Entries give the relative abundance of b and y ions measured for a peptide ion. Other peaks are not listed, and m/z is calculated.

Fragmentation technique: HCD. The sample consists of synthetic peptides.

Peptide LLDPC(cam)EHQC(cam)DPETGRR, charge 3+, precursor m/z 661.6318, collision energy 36
175.119 Th, 19 "y1"
227.175 Th, 9 "b2"
245.148 Th, 3 "y4(2+)"
342.202 Th, 3 "b3"
358.196 Th, 100 "y6(2+)"
489.289 Th, 3 "y4"
559.754 Th, 4 "y9(2+)"
618.332 Th, 2 "y5"
628.283 Th, 12 "y10(2+)"
692.805 Th, 10 "y11(2+)"
715.385 Th, 51 "y6"
772.820 Th, 11 "y12(2+)"
821.346 Th, 54 "y13(2+)"
878.860 Th, 7 "y14(2+)"
935.402 Th, 2 "y15(2+)"

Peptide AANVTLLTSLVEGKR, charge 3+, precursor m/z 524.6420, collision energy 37
143.081 Th, 29 "b2"
175.119 Th, 17 "y1"
257.124 Th, 33 "b3"
294.677 Th, 2 "y5(2+)"
303.214 Th, 2 "y2"
351.219 Th, 3 "y6(2+)"
356.193 Th, 4 "b4"
360.235 Th, 22 "y3"
394.735 Th, 5 "y7(2+)"
445.259 Th, 13 "y8(2+)"
457.241 Th, 2 "b5"
489.278 Th, 29 "y4"
501.801 Th, 14 "y9(2+)"
558.343 Th, 7 "y10(2+)"
570.325 Th, 1 "b6"
588.346 Th, 40 "y5"
608.867 Th, 11 "y11(2+)"
658.401 Th, 2 "y12(2+)"
683.409 Th, 1 "b7"
701.430 Th, 22 "y6"
715.422 Th, 1 "y13(2+)"
788.462 Th, 57 "y7"
871.488 Th, 6 "b9"
889.510 Th, 100 "y8"
984.572 Th, 5 "b10"
1002.594 Th, 63 "y9"
1115.678 Th, 16 "y10"
1216.726 Th, 15 "y11"

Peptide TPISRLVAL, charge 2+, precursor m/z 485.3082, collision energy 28
132.102 Th, 21 "y1"
199.108 Th, 20 "b2"
203.139 Th, 31 "y2"
278.166 Th, 3 "b5(2+)"
302.207 Th, 2 "y3"
312.192 Th, 5 "b3"
334.708 Th, 12 "b6(2+)"
384.242 Th, 18 "b7(2+)"
386.258 Th, 2 "y7(2+)"
399.224 Th, 1 "b4"
419.761 Th, 17 "b8(2+)"
434.784 Th, 100 "y8(2+)"
555.325 Th, 5 "b5"
571.393 Th, 5 "y5"
658.425 Th, 63 "y6"
668.409 Th, 14 "b6"
767.477 Th, 32 "b7"
771.509 Th, 72 "y7"
838.515 Th, 19 "b8"
868.561 Th, 20 "y8"

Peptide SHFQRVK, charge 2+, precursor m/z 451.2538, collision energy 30
147.113 Th, 5 "y1"
225.098 Th, 80 "b2"
246.181 Th, 2 "y2"
328.667 Th, 8 "b5(2+)"
339.208 Th, 1 "y5(2+)"
372.167 Th, 10 "b3"
378.201 Th, 4 "b6(2+)"
402.282 Th, 3 "y3"
407.738 Th, 38 "y6(2+)"
500.225 Th, 1 "b4"
530.341 Th, 22 "y4"
656.326 Th, 3 "b5"
677.409 Th, 100 "y5"
755.395 Th, 3 "b6"
814.468 Th, 1 "y6"

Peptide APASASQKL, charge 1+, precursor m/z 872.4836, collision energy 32
169.097 Th, 41 "b2"
240.134 Th, 67 "b3"
260.197 Th, 51 "y2"
327.166 Th, 83 "b4"
388.255 Th, 15 "y3"
398.203 Th, 48 "b5"
475.287 Th, 100 "y4"
485.235 Th, 44 "b6"
546.325 Th, 39 "y5"
613.294 Th, 79 "b7"
633.357 Th, 67 "y6"
704.394 Th, 15 "y7"
741.389 Th, 87 "b8"
801.446 Th, 49 "y8"

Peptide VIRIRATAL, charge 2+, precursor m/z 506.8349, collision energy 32
132.102 Th, 89 "y1"
203.139 Th, 74 "y2"
213.160 Th, 45 "b2"
304.187 Th, 7 "y3"
319.727 Th, 72 "b5(2+)"
355.245 Th, 15 "b6(2+)"
369.261 Th, 43 "b3"
400.759 Th, 35 "y7(2+)"
405.769 Th, 40 "b7(2+)"
441.288 Th, 48 "b8(2+)"
457.301 Th, 27 "y8(2+)"
482.345 Th, 7 "b4"
531.325 Th, 41 "y5"
638.446 Th, 4 "b5"
644.409 Th, 100 "y6"
800.510 Th, 12 "y7"

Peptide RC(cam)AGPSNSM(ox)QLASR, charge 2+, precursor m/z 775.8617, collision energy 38
175.119 Th, 100 "y1"
262.151 Th, 8 "y2"
317.139 Th, 15 "b2"
333.188 Th, 7 "y3"
372.166 Th, 8 "b7(2+)"
388.176 Th, 23 "b3"
415.682 Th, 9 "b8(2+)"
445.198 Th, 26 "b4"
446.272 Th, 9 "y4"
574.331 Th, 20 "y5"
629.282 Th, 8 "b6"
743.325 Th, 35 "b7"
830.357 Th, 43 "b8"